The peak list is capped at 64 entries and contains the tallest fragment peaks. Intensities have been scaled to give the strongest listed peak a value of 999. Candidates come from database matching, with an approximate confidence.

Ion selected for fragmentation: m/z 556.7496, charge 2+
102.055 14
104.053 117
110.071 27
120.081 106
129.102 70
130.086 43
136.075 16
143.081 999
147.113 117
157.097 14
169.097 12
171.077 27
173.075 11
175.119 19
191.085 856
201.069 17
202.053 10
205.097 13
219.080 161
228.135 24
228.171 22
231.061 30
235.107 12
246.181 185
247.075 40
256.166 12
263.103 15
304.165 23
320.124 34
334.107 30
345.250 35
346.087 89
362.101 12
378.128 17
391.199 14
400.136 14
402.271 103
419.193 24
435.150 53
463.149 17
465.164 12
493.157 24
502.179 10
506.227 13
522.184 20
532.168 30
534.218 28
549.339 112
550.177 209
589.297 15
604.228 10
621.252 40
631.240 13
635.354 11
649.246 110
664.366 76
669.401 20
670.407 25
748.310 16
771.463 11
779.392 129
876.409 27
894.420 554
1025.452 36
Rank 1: SMDDDFGVVK
Reliability: near certain, 99%
Modifications: none | Theoretical neutral mass: 1111.4856 Da | Precursor mass error: -0.8 ppm | Cleavages seen: 9 of 9 | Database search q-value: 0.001 | Source protein: Segment polarity protein dishevelled homolog DVL-3 (DVL3, Q92997) | Taxon: Homo sapiens | Residues whose order the peaks leave open: none
Assignments: Imm-M = 104.053, Imm-F = 120.081, y(1)-H2O = 129.102, y(1)-NH3 = 130.086, y(1) = 147.113, internal GV = 157.097, a(2) = 191.085, b(2)-H2O = 201.069, internal FG = 205.097, b(2) = 219.080, y(2)-H2O = 228.171, internal DD = 231.061, internal DF-CO = 235.107, y(2) = 246.181, internal MD = 247.075, internal GVV = 256.166, internal DF = 263.103, internal FGV = 304.165, internal DFG = 320.124, b(3) = 334.107, y(3) = 345.250, internal DDD = 346.087, internal MDD = 362.101, internal DDF = 378.128, y(4) = 402.271, internal DFGV = 419.193, internal DDFG = 435.150, internal DDDF = 493.157, y(5) = 549.339, y(6) = 664.366, y(7) = 779.392, y(8)-H2O = 876.409, y(8) = 894.420, y(9) = 1025.452

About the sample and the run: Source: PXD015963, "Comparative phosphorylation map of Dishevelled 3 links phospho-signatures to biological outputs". Taxonomy: Homo sapiens. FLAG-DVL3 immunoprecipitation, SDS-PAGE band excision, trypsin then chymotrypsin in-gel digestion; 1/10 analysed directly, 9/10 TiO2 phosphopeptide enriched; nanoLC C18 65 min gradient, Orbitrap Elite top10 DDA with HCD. Conditions of this sample: strain: HEK293T; material: cells, anti-FLAG immunoprecipitate (DVL3 gel band); genotype: FLAG-DVL3 overexpression; treatment: PLK1 co-expression; extract: unenriched digest. The enzyme used for digestion was trypsin. Recorded with HCD fragmentation (instrument: LTQ Orbitrap Elite).